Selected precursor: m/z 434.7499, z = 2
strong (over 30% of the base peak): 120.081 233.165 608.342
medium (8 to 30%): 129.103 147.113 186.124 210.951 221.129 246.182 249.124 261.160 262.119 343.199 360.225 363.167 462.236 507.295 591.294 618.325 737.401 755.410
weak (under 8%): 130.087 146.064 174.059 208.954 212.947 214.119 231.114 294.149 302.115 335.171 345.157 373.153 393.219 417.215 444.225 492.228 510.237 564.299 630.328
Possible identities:
* LFTFNVK, 99%
Mods: none
Calculated mass: 867.4854 Da
Mass error: -0.2 ppm
Intensity explained: 85%
Protein match: Band 4.1-like protein 2 (EPB41L2, O43491)
Position in protein: 289-295
Organism: Homo sapiens
Precursor neutral mass: 867.485 Da
Order not fixed by the main ion series: none
Annotation: immonium F at 120.081, y1-H2O+ at 129.103, y1-NH3+ at 130.087, y1+ at 147.113, internal NV-CO at 186.124, internal NV at 214.119, internal FT-CO at 221.129, internal FT-H2O at 231.114, a2+ at 233.165, y2+ at 246.182, internal FT at 249.124, b2+ at 261.160, internal FN at 262.119, y3-NH3+ at 343.199, internal TFN-H2O at 345.157, y3+ at 360.225, internal TFN at 363.167, internal TFNV at 462.236, y4+ at 507.295, internal FTFN at 510.237, y5+ at 608.342, y6-H2O+ at 737.401, y6+ at 755.410

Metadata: The sample derives from Homo sapiens. Fragment ions were generated by HCD.